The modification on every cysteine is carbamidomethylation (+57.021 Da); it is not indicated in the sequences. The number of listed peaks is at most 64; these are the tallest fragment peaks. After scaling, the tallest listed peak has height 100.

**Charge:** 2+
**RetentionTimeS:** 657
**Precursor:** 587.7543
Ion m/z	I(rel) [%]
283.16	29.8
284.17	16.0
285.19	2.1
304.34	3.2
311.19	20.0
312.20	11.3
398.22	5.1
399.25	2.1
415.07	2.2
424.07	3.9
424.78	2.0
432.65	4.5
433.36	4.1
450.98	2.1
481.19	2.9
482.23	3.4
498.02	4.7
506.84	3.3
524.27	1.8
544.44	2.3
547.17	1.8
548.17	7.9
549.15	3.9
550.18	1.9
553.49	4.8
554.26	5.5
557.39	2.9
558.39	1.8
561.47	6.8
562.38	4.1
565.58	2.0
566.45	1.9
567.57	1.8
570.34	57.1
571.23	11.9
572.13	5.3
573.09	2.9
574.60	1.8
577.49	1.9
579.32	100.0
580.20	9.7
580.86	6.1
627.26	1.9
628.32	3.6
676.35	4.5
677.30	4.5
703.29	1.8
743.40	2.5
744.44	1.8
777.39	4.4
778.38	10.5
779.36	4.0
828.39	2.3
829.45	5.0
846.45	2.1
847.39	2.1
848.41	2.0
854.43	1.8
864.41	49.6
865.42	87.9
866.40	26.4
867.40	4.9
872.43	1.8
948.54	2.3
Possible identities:
  YFSTQDEER [99%]
Molecular formula: C50H71N13O20
Precursor error: +0.2 ppm
Ion assignments: 283.16 a2, 304.34 y2, 311.19 b2, 398.22 b3, 481.19 b4-18, 676.35 y5, 777.39 y6, 846.45 y7-18, 864.41 y7

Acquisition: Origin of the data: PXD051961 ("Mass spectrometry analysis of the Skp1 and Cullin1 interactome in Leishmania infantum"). The sample under study is from Leishmania infantum. Sample details: material: promastigote cells; genotype: 3xmyc-mCherry::SKP1 tagged; treatment: anti-myc pull-down, bait SKP1; extract: anti-myc immunoprecipitate, on-bead tryptic digest. For digestion, trypsin was used. Mass spectrometer LTQ Orbitrap Velos, fragmentation CID. Fragment m/z values are accurate only to about 0.5.